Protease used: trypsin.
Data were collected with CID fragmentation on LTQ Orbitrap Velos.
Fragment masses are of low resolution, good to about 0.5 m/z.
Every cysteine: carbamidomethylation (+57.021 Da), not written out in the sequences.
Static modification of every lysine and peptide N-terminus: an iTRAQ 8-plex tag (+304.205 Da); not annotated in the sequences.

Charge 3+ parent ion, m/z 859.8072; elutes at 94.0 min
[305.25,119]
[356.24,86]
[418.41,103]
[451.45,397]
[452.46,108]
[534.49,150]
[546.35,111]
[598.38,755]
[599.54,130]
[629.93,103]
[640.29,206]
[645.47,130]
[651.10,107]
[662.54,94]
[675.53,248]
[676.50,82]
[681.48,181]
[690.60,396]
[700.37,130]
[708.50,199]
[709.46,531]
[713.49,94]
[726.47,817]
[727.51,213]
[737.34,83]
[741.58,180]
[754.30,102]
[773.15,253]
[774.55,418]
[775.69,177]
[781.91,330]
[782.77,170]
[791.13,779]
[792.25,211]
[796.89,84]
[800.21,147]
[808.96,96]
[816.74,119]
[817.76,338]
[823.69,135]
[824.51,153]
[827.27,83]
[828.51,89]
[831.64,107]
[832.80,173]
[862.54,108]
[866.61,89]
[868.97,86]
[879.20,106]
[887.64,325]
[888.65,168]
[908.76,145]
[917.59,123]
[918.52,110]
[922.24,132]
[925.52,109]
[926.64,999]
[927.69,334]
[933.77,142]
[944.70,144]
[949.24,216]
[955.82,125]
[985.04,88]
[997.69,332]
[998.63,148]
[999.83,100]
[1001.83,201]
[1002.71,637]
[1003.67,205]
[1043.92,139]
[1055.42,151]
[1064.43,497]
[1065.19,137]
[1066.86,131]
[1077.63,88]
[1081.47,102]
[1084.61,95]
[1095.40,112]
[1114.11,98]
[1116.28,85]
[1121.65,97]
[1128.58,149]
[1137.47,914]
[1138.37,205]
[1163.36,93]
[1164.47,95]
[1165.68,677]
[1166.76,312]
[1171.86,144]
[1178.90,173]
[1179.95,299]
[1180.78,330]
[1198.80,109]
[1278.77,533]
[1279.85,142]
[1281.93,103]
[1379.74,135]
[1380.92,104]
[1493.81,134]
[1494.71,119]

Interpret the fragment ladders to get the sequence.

Precursor (3+) at m/z 859.8072: neutral mass 2576.400 Da.

Stepping through the y ions from the C-terminus, beginning from water plus a proton (19.018):
y1 451.45: +432.43 = K(+304.21)
y2 598.38: +146.93 = tentatively F, or M(+15.99)
y3 726.47: +128.09 = Q
y5 926.64: +200.17 = a gap, perhaps A + E, or L/I + S, or T + V
y6 997.69: +71.05 = A
y7 1084.61: +86.92 = S
y8 1198.80: +114.19 = N
The last y ion falls 1378.61 short of MH+, which corresponds to an unresolved gap

b-ion series, N-terminus onward, starting at 1.007 (a proton):
b1 418.41: +417.40 = L/I with the terminal +304.21
b2 546.35: +127.94 = Q
b3 675.53: +129.18 = E
b4 774.55: +99.02 = V
b5 887.64: +113.09 = L/I
b6 1002.71: +115.07 = D
b7 1165.68: +162.97 = Y
b8 1278.77: +113.09 = L/I
b10 1493.81: +215.04 = a gap, perhaps N + T, or Q + S

Given the precursor mass, the b ion at 1278.77 and the y ion at 1198.80 break bonds that are 100.84 apart: T

What the steps support is LQEVLDYLTNSA[200.17]Q[146.93]K; they leave the rest open. Any L could be I.

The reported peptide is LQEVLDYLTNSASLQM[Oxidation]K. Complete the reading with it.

- SL: calculated 200.116, observed 200.17
- M[Oxidation]: calculated 147.035, observed 146.93
Whole peptide: calculated 2576.398 Da, measured 2576.400.

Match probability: 0.99
Ion assignments:
  418.41 b1
  451.45 y1
  452.46 y1 isotope
  546.35 b2
  598.38 y2
  599.54 y2 isotope
  675.53 b3
  676.50 b3 isotope
  681.48 b9-H2O^2+
  690.60 b9^2+
  708.50 y3-H2O
  709.46 y3-NH3
  726.47 y3
  727.51 y3 isotope
  774.55 b4
  775.69 b4 isotope
  791.13 b11^2+
  817.76 b12-H2O^2+
  887.64 b5
  888.65 b5 isotope
  917.59 b14-H2O^2+
  926.64 y5
  927.69 y5 isotope
  997.69 y6
  998.63 y6 isotope
  1002.71 b6
  1003.67 b6 isotope
  1064.43 b16^2+
  1084.61 y7
  1165.68 b7
  1166.76 b7 isotope
  1198.80 y8
  1278.77 b8
  1279.85 b8 isotope
  1493.81 b10
  1494.71 b10 isotope